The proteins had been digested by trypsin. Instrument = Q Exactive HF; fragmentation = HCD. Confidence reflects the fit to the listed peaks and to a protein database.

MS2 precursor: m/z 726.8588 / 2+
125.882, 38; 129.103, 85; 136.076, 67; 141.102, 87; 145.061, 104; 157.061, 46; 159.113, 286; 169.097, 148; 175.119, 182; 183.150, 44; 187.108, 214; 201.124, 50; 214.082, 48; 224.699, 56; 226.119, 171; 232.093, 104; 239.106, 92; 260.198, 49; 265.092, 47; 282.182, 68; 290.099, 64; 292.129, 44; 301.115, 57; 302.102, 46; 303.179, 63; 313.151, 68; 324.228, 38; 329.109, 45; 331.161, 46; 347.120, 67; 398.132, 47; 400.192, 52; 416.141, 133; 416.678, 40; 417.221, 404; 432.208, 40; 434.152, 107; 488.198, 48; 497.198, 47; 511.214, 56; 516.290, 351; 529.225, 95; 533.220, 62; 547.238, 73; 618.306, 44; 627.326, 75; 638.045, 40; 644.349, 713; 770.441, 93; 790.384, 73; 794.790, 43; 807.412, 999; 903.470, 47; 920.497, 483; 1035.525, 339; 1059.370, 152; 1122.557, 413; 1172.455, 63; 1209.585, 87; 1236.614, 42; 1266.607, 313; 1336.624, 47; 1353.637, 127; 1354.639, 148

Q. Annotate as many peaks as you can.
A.
- 175.119: y1 +R
- 303.179: y2 +Q
- 417.221: y3 +N
- 516.290: y4 +V
- 644.349: y5 +Q
- 807.412: y6 +Y
- 920.497: y7 +L
- 1035.525: y8 +D
- 1122.557: y9 +S
- 1209.585: y10 +S
- 1266.607: y11 +G
- 1353.637: y12 +S
- 187.108: b2 +VS
- 331.161: b4 +GS
- 533.220: b6 +SD
- 400.192: y3-NH3
- 627.326: y5-NH3
- 790.384: y6-NH3
- 903.470: y7-NH3
- 1336.624: y12-NH3
- 169.097: b2-H2O
- 226.119: b3-H2O
- 313.151: b4-H2O
- 159.113: a2
- 145.061: int(SG)
- 214.082: int(SGS-H2O)
- 232.093: int(SGS)
- 290.099: int(SSD)
- 292.129: int(YQ)
- 347.120: int(GSSD)
- 136.076: imm(Y)
- 1354.639: y12 M+1

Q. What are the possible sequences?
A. VSGSSDLYQVNQR
Certainty: 99%